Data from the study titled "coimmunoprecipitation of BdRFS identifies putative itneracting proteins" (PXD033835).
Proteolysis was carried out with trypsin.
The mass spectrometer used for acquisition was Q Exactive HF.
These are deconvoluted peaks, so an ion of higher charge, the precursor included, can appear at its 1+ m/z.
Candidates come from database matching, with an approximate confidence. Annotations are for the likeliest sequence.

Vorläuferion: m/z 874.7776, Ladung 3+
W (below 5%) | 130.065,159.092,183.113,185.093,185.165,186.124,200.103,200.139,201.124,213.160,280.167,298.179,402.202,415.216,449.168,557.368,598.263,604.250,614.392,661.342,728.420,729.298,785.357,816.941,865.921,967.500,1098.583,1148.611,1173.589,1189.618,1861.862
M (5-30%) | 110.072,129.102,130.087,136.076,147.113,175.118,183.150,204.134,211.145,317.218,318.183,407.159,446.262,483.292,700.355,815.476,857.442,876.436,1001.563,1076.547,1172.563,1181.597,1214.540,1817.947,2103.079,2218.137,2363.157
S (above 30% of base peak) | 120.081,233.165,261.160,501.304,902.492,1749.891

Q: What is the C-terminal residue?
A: Residue: lysine (K).

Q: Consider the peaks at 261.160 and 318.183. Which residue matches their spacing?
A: That is a gap of 57.023, so it matches glycine (G) (residue mass 57.021).

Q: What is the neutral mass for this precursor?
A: Neutral mass: 2621.311 Da; formula: (m/z − 1.00728) × 3.

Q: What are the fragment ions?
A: y_1+ at 147.11, y_2+ at 204.13, y_3+ at 317.22, y_5+ at 501.30, y_6+ at 614.39, y_7+ at 728.42, y_8+ at 815.48, y_9+ at 902.49, y_10+ at 1001.56, y_11+ at 1148.61, y_17+ at 1817.95, y_20+ at 2103.08, y_21+ at 2218.14, y_23++ at 1181.60, b_2+ at 261.16, b_3+ at 318.18, y_1-H2O+ at 129.10, y_1-NH3+ at 130.09, y_2-H2O+ at 186.12, y_5-H2O+ at 483.29, y_23-H2O++ at 1172.56, a_2+ at 233.17, int. SI-H2O at 183.11, int. IP-CO at 183.15, int. PS at 185.09, int. SI at 201.12, int. IP at 211.15, int. IPS-H2O at 280.17, int. IPS at 298.18, int. SSNI at 402.20, int. FGSD at 407.16, immonium F at 120.08

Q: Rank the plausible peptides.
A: IFGSDAVDNRNLGDFVSSNIPSIGK [high, 99%]

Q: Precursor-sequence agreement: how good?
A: The calculated m/z comes out at 874.7768, for an error of +0.9 ppm.

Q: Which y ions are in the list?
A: y1, y2, y3, y5, y6, y7, y8, y9, y10, y11, y17, y20, y21 and y23.